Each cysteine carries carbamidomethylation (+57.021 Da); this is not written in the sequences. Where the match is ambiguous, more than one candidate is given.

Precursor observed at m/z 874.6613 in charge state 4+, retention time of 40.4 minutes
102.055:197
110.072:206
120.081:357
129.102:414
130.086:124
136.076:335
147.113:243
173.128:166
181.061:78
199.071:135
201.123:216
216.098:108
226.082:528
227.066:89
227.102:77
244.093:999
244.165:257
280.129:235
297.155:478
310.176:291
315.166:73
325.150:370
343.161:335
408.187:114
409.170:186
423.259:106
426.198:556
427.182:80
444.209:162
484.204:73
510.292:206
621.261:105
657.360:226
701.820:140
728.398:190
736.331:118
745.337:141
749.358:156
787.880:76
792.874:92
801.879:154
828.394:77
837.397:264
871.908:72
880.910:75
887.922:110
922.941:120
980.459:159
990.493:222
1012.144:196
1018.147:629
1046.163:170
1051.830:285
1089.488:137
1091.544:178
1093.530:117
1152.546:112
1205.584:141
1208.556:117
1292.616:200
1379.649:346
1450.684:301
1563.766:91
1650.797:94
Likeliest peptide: ENVTPEEQHKGTSVDGHSLASSNTDFAFSLYK, 99%
Modifications: none
Matched intensity: 74%
Neutral mass: 3494.616 Da
Peaks accounted for:
102.055:197 [a1]
110.072:206 [Imm-H]
120.081:357 [Imm-F]
129.102:414 [y1-18]
130.086:124 [y1-17]
136.076:335 [Imm-Y]
147.113:243 [y1]
173.128:166 [internal VT-28]
181.061:78 [unassigned]
199.071:135 [unassigned]
201.123:216 [internal VT]
216.098:108 [a2]
226.082:528 [b2-18]
227.066:89 [b2-17]
227.102:77 [internal PE]
244.093:999 [b2]
244.165:257 [unassigned]
280.129:235 [unassigned]
297.155:478 [unassigned]
310.176:291 [y2]
315.166:73 [a3]
325.150:370 [b3-18]
343.161:335 [b3]
408.187:114 [unassigned]
409.170:186 [unassigned]
423.259:106 [y3]
426.198:556 [b4-18]
427.182:80 [b4-17]
444.209:162 [b4]
484.204:73 [internal PEEQ]
510.292:206 [y4]
621.261:105 [internal PEEQH]
657.360:226 [y5]
701.820:140 [unassigned]
728.398:190 [y6]
736.331:118 [unassigned]
745.337:141 [unassigned]
749.358:156 [internal PEEQHK]
787.880:76 [unassigned]
792.874:92 [unassigned]
801.879:154 [unassigned]
828.394:77 [unassigned]
837.397:264 [unassigned]
871.908:72 [unassigned]
880.910:75 [unassigned]
887.922:110 [unassigned]
922.941:120 [y17^2+]
980.459:159 [y18^2+]
990.493:222 [y8]
1012.144:196 [unassigned]
1018.147:629 [y28^3+]
1046.163:170 [unassigned]
1051.830:285 [y29^3+]
1089.488:137 [unassigned]
1091.544:178 [y9]
1093.530:117 [unassigned]
1152.546:112 [y22^2+]
1205.584:141 [y10]
1208.556:117 [unassigned]
1292.616:200 [y11]
1379.649:346 [y12]
1450.684:301 [y13]
1563.766:91 [y14]
1650.797:94 [y15]

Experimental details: Protein cleavage by trypsin. Acquisition instrument: Q Exactive HF-X.